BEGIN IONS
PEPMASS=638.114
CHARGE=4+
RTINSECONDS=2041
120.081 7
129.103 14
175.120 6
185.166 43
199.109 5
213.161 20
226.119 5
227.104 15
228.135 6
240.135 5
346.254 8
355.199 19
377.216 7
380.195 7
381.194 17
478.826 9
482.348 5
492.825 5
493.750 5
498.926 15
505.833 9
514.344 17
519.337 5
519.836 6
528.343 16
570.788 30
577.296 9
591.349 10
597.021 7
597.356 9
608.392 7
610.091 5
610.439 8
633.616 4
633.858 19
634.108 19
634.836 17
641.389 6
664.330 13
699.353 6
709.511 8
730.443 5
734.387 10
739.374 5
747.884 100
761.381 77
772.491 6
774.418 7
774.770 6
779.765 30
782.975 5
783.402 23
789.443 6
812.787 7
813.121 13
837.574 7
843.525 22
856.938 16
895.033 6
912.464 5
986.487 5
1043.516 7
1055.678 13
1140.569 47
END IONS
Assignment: LVIRKVQFAPEKPGPQPSAETTR (prob. 99%)
Elemental formula: C114H189N33O33 | Theoretical neutral mass: 2548.4126 Da | Explained intensity: 83% | Backbone bonds with an ion: 18 of 22 | Species: Homo sapiens
Identified fragments: y14^2+ (747.88) | y7 (761.38) | y11 (1140.57) | a2 (185.17) | y11^2+ (570.79) | y21^3+ (779.77) | y15^2+ (783.40) | b2 (213.16) | precursor-NH3^4+ isotope (634.11) | precursor-NH3^4+ (633.86) | int. PEK (355.20) | y7^2+ (381.19) | y12^2+ (634.84) | y16^2+ (856.94) | b9^2+ (528.34) | int. PE (227.10) | y14^3+ (498.93) | b9 (1055.68) | y6 (664.33) | y22^3+ isotope (813.12) | b16^3+ isotope (597.36) | y5 (577.30) | b5 (610.44) | b6-H2O^2+ (346.25) | b6 (709.51) | y3 (377.22) | imm F (120.08) | y22^3+ (812.79) | int. PGPQ (380.20) | y10 (1043.52) | b16^3+ (597.02) | b7 (837.57) | b9-H2O^2+ isotope (519.84) | b16^2+ (895.03) | y1 (175.12) | int. VQ (228.14) | y13^2+ (699.35) | b11^2+ (641.39) | y9 (986.49) | b4 (482.35) | b9-H2O^2+ (519.34) | int. PE-CO (199.11) | int. PQ (226.12) | y14-NH3^2+ (739.37) | y9^2+ (493.75) | b8^2+ (492.83) | precursor-H2O^4+ (633.62)

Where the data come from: The specimen is from Homo sapiens. Proteins were subjected to digestion with trypsin. The fragments were produced by HCD.